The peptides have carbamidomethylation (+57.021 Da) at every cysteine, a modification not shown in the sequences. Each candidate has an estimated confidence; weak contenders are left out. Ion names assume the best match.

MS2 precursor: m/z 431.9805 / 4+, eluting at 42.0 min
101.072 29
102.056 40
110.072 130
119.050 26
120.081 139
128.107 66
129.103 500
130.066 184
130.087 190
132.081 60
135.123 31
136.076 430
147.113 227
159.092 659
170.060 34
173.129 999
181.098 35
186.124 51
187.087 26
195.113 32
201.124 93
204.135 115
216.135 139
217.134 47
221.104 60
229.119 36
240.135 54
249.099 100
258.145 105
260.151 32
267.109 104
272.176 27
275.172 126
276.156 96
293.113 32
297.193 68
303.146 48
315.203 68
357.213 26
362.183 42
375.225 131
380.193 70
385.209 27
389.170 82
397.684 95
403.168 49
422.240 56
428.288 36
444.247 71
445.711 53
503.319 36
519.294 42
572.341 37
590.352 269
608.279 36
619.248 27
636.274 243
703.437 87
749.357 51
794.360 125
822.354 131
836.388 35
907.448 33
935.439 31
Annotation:
102.056  imm. E
129.103  y1-H2O+
130.087  y1-NH3+
136.076  imm. Y
147.113  y1+
159.092  imm. W
173.129  a2+
201.124  b2+
216.135  int(SK)
229.119  int(VE)
258.145  y2-H2O+
276.156  y2+
297.193  int(SKV-H2O)
315.203  int(SKV)
357.213  y3-H2O+
375.225  y3+
428.288  int(ISKV)
444.247  int(SKVE)
503.319  y4+
572.341  y5-H2O+
590.352  y5+
703.437  y6+
836.388  b7+
Candidate: SLYRDSNWISKVEK [99%]
Calculated monoisotopic mass: 1723.8893 Da; Mass error: +2.1 ppm; Explained intensity: 61%; Backbone bonds with an ion: 8 of 13; Order not fixed by the main ion series: S1-L2, Y3-N7
Looks chimeric with: EHLLKYEYQPFAGK [z=4] - y2+ 204.135, b2+ 267.109, y3+ 275.172, b3+ 380.193, y4+ 422.240, y5+ 519.294

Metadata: The sample was prepared from Mus musculus. Sample conditions: fraction: SAX fraction pH 3. Proteins were proteolysed with trypsin. Fragmentation used: HCD.